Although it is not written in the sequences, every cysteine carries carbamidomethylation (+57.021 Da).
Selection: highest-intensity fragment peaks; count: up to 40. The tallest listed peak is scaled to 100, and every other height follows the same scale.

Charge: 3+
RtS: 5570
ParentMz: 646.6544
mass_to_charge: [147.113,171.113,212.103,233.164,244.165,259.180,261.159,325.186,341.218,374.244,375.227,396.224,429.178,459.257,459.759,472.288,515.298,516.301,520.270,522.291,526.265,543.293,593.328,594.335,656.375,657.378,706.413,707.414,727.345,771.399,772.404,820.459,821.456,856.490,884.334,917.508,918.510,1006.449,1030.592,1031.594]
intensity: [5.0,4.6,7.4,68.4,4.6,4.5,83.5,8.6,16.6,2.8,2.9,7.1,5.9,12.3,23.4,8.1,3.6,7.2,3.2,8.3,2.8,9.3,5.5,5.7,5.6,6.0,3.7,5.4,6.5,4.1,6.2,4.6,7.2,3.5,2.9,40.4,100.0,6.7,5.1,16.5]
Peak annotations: y4 (472.288), y8 (856.490), b7 (884.334)
Rank 1: (+26)-EGETYYDVVAVVDPVTR (0.25)
Observed mass: 1936.941 Da

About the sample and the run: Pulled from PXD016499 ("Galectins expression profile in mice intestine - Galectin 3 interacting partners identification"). The sample material stems from Mus musculus. Sample details: strain: C57BL/6; material: jejunum enterocytes. Protease used: trypsin. Fragmentation method: HCD.